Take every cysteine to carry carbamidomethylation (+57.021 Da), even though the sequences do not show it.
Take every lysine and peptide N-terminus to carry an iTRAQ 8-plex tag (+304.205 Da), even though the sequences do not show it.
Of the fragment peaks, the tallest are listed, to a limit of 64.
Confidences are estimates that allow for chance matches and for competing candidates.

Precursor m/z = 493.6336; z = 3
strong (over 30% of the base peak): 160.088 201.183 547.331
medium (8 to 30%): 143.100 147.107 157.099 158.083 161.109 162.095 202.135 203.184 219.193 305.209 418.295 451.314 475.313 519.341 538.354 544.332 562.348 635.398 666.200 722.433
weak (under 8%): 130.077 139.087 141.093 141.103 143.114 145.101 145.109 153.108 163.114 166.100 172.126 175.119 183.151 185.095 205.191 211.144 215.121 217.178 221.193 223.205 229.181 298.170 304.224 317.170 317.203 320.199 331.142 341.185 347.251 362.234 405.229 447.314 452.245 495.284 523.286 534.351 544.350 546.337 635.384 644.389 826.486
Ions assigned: y1 (451.314), y2 (538.354), y3 (635.398), y4 (722.433), b1 (418.295), b2 (547.331), b3 (644.389), b5-H2O (826.486), a2 (519.341), tag ion (305.209)
Proposed peptide: IEPLSPSK (firm, 99%)
Elemental formula: C53[13C]14H115N15[15N]2O19
Precursor error: -11.9 ppm
Explained intensity: 27%
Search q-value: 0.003
Taxon: Mus musculus
Precursor neutral mass: 1477.879 Da

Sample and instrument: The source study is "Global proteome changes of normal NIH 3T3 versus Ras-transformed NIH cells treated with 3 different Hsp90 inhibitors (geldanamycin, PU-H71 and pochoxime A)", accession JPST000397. The sample was prepared from Mus musculus. Recorded for this sample: material: cultured fibroblast cells; time: 24 h treatment; medium: DMEM with 10% fetal bovine serum; mixed in run: normal NIH-3T3 and Ras-transformed NIH-3T3 cells treated with vehicle (DMSO), geldanamycin, PU-H71 or pochoxime A. Proteins were digested with trypsin. What were the spectra measured on? TripleTOF 5600.